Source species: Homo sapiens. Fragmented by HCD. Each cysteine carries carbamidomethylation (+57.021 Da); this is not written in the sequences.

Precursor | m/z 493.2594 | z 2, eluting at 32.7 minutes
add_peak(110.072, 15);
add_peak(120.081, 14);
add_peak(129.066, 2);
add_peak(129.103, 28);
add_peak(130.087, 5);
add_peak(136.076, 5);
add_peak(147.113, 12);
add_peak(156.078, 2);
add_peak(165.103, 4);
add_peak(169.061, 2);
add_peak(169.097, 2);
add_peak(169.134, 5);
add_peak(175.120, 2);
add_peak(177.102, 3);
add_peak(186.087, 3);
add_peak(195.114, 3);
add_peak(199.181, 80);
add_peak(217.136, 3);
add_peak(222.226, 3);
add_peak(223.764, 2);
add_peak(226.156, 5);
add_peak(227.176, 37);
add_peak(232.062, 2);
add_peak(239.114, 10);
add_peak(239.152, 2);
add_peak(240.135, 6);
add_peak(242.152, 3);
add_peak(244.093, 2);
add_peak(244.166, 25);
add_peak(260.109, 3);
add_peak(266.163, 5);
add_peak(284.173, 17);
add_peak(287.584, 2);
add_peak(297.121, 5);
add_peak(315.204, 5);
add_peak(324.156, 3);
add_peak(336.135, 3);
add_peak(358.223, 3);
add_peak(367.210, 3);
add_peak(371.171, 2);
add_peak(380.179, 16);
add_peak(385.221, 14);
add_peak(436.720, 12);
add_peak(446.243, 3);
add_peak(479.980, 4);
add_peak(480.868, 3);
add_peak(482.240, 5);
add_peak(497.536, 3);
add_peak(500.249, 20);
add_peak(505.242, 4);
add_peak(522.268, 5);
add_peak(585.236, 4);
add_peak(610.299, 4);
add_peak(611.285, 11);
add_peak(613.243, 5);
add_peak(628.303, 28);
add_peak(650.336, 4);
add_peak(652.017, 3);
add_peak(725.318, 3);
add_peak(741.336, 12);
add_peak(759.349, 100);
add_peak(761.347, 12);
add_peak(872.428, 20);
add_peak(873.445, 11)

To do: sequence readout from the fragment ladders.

The precursor m/z of 493.2594 at charge 2+ translates to a neutral mass of 984.504 Da.

y-ion ladder, read starting at the C-terminus, from H2O plus a proton (19.018):
y1 147.113: +128.095 = K
y2 284.173: +137.060 = H
y3 385.221: +101.048 = T
y4 500.249: +115.028 = D
y5 628.303: +128.054 = Q
y6 759.349: +131.046 = M
y7 872.428: +113.079 = L/I
From the final y ion to the whole peptide (MH+): 113.08 = L/I

Peptide: LLMQDTHK | calculated mass: 984.506 Da. The steps do not tell L from I, so the letters chosen there are not shown by the ladders.

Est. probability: 90%
Fragment annotation: y1 147.113; y2 284.173; y3 385.221; y4 500.249; y5 628.303; y6 759.349; y6++ 380.179; y7 872.428; y7++ 436.720; b2 227.176; y1-H2O 129.103; y1-NH3 130.087; y2-H2O 266.163; y3-H2O 367.210; y4-H2O 482.240; y5-H2O 610.299; y5-NH3 611.285; y6-H2O 741.336; y6-H2O++ 371.171; a2 199.181; internal TH 239.114; internal QD 244.093; internal MQ 260.109; immonium H 110.072